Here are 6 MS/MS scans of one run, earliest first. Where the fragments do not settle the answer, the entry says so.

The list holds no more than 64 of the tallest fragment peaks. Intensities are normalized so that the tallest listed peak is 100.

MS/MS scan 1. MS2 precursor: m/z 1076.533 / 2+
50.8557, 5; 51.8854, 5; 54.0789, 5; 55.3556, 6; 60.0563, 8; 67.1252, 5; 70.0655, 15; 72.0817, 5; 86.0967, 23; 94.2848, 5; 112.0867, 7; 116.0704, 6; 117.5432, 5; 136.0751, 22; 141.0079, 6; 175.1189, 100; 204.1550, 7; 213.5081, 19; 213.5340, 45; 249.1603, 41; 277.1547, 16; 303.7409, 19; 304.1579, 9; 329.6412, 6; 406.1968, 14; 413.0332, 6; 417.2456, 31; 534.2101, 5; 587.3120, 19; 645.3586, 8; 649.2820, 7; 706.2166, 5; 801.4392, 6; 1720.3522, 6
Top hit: YIEENLTDASVDRVEIER picked at isotope +1, probability 90%
Chemical formula: C91H147N25O35 | Explained intensity: 61% | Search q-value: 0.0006
Identified fragments:
72.0817 Imm-V
86.0967 Imm-L/I
112.0867 Imm-R-NH3
136.0751 Imm-Y
175.1189 y1
249.1603 a2
277.1547 b2
304.1579 y2
406.1968 b3
417.2456 y3
587.3120 y10(2+)
645.3586 y5
649.2820 b5

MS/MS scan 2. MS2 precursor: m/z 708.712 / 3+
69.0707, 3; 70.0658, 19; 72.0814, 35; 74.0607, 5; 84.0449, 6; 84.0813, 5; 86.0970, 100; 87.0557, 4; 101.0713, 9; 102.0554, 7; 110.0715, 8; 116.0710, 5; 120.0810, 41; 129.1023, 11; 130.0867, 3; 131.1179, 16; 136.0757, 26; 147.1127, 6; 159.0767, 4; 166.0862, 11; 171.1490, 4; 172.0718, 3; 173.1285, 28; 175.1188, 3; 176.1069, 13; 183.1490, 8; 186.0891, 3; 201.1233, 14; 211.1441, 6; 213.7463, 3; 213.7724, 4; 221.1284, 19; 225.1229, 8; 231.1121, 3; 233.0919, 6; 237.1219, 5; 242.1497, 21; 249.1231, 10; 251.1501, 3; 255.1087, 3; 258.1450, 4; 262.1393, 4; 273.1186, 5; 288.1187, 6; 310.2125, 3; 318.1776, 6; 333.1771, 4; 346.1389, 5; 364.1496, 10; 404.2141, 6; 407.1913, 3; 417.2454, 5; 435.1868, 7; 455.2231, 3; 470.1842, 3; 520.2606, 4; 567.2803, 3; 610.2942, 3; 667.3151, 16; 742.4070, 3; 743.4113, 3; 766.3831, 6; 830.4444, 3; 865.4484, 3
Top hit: IQQGTLHVGDPIVVGNTYGR, probability 70%; else something unlisted, probability 30%
Identified fragments:
70.0658 Imm-P
72.0814 Imm-V
74.0607 Imm-T
84.0449 Imm-Q-NH3
86.0970 Imm-L/I
87.0557 Imm-N
101.0713 Imm-Q
110.0715 Imm-H
136.0757 Imm-Y
159.0767 internal GT
172.0718 internal GN
175.1188 y1
183.1490 internal PI-CO
186.0891 internal QG
211.1441 internal PI
225.1229 b2-NH3
242.1497 b2
251.1501 internal LH
255.1087 internal GNT-H2O
273.1186 internal GNT
310.2125 internal PIV
610.2942 y5
667.3151 y6
766.3831 y7
865.4484 y8

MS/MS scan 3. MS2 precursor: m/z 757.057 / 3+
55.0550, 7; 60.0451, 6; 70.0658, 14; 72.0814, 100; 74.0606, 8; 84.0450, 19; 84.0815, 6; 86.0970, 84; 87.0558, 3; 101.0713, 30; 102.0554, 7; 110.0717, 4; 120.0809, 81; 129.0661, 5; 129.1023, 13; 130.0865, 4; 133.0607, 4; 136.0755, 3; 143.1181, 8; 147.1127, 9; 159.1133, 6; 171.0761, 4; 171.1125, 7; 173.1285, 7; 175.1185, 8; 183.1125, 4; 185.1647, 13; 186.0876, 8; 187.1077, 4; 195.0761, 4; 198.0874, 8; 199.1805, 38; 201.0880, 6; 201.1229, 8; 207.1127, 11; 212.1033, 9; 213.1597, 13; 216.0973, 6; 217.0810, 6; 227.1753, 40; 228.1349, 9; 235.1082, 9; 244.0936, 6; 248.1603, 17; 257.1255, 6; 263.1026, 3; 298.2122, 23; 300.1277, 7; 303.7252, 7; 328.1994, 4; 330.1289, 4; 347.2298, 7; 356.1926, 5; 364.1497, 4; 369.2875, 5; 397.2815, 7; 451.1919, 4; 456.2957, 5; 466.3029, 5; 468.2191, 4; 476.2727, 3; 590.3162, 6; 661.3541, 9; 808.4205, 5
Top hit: ILAVNGQSVQSFTDFANEVTK picked at isotope +1, probability 98%
Chemical formula: C100H158N26O34 | Explained intensity: 82% | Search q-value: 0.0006
Identified fragments:
60.0451 Imm-S
72.0814 Imm-V
74.0606 y1(2+)
84.0450 Imm-E-H2O
84.0815 Imm-K-NH3
86.0970 Imm-L/I
87.0558 Imm-N
101.0713 Imm-Q
102.0554 Imm-E
120.0809 Imm-F
129.1023 y1-H2O
130.0865 y1-NH3
143.1181 internal AV-CO
147.1127 y1
159.1133 internal SV-CO
171.1125 internal AV
173.1285 internal VT-CO
183.1125 internal VT-H2O
186.0876 internal GQ
187.1077 internal SV
198.0874 internal QS-H2O
199.1805 a2
201.1229 internal VT
207.1127 internal SF-CO
216.0973 internal QS
217.0810 internal TD
227.1753 b2
228.1349 internal VQ
235.1082 internal SF
244.0936 internal NE
248.1603 y2
263.1026 internal DF
298.2122 b3
347.2298 y3
364.1497 internal FTD
369.2875 a4
397.2815 b4
476.2727 y4
590.3162 y5
661.3541 y6
808.4205 y7

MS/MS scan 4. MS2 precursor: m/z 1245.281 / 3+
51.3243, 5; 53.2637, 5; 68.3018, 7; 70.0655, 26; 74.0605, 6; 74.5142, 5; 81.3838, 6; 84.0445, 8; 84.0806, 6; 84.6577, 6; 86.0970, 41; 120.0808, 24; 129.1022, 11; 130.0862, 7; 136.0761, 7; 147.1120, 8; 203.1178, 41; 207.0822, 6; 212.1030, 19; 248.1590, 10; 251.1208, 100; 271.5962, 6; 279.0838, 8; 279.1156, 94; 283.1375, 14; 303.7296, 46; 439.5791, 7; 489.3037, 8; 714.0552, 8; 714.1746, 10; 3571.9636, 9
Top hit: FMLPNAEYLIHQPMGGAAGGTQQTDMAIIADQLTK picked at isotope +2, probability 55%; else something unlisted, probability 45%
Identified fragments:
70.0655 Imm-P
74.0605 y1(2+)
84.0445 Imm-E-H2O
84.0806 Imm-K-NH3
86.0970 Imm-L/I
120.0808 Imm-F
129.1022 y1-H2O
130.0862 y1-NH3
136.0761 Imm-Y
147.1120 y1
212.1030 internal PN
248.1590 y2
251.1208 a2
279.1156 b2
283.1375 internal PNA
489.3037 y4

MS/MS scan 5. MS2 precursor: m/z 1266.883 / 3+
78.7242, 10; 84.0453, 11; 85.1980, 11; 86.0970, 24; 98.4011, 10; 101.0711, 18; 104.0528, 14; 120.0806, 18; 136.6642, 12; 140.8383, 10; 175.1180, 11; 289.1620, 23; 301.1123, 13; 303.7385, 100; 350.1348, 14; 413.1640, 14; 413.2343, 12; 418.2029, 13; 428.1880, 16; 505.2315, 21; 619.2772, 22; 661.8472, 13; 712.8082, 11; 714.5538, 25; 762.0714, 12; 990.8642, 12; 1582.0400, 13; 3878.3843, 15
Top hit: ANQNDAFNNGFNSDMNNIFDSMM[+15.9949]GNLNGLNSENR picked at isotope +3, probability 20%; else ANQNDAFNNGFNSDMNNIFDSM[+15.9949]MGNLNGLNSENR picked at isotope +3, probability 20%; else ANQNDAFNNGFNSDM[+15.9949]NNIFDSMMGNLNGLNSENR picked at isotope +3, probability 10%; else something unlisted, probability 50%
Localization is not certain.
Identified fragments (first sequence):
84.0453 Imm-E-H2O
86.0970 Imm-L/I
101.0711 Imm-Q
104.0528 Imm-M
120.0806 Imm-F
175.1180 y1
289.1620 y2
301.1123 internal NDA
350.1348 internal FDS
418.2029 y3
428.1880 b4
505.2315 y4
619.2772 y5

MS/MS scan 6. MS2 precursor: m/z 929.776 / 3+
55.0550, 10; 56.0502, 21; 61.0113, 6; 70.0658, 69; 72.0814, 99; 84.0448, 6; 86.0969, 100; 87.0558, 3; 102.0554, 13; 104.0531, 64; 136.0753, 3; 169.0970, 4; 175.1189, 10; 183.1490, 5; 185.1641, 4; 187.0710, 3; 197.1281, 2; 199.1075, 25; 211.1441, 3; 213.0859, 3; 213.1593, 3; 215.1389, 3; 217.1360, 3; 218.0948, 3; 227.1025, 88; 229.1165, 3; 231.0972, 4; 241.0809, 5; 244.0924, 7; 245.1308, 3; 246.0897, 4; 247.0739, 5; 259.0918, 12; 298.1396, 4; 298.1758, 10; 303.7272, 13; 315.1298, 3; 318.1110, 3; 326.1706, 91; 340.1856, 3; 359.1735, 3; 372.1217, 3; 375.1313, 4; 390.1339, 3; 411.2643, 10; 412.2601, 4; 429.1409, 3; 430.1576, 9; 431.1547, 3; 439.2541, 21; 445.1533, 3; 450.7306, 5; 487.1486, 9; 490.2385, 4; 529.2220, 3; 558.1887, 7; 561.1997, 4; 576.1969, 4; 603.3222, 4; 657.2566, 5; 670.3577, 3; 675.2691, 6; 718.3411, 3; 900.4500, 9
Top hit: EEMDAVDANEMLVPEVLPAELWER picked at isotope +2, probability 85%; else something unlisted, probability 15%
Chemical formula: C121H189N29O42S2 | Explained intensity: 86% | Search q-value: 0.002
Identified fragments:
70.0658 Imm-P
72.0814 Imm-V
84.0448 Imm-E-H2O
86.0969 Imm-L/I
87.0558 Imm-N
102.0554 a1
104.0531 Imm-M
169.0970 internal PA
175.1189 y1
183.1490 internal LP-CO
185.1641 internal LV-CO
187.0710 internal DA
197.1281 internal VP
199.1075 internal PE-CO
211.1441 internal LP
213.1593 internal LV
217.1360 internal ML-CO
227.1025 internal PE
229.1165 internal EV
231.0972 a2
241.0809 b2-H2O
244.0924 internal NE
245.1308 internal ML
247.0739 internal MD
259.0918 b2
298.1396 internal PAE
315.1298 internal ANE
318.1110 internal MDA
326.1706 internal VPE
372.1217 b3-H2O
375.1313 internal NEM
390.1339 b3
430.1576 internal DANE
439.2541 internal LVPE
450.7306 y7(2+)
487.1486 b4-H2O
490.2385 y3
558.1887 b5-H2O
576.1969 b5
603.3222 y4
657.2566 b6-H2O
675.2691 b6
900.4500 y7

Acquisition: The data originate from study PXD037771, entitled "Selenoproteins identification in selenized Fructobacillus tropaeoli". Species of origin: Fructobacillus tropaeoli. Cleaved with trypsin. Fragment spectra were generated by HCD and measured on Q Exactive HF.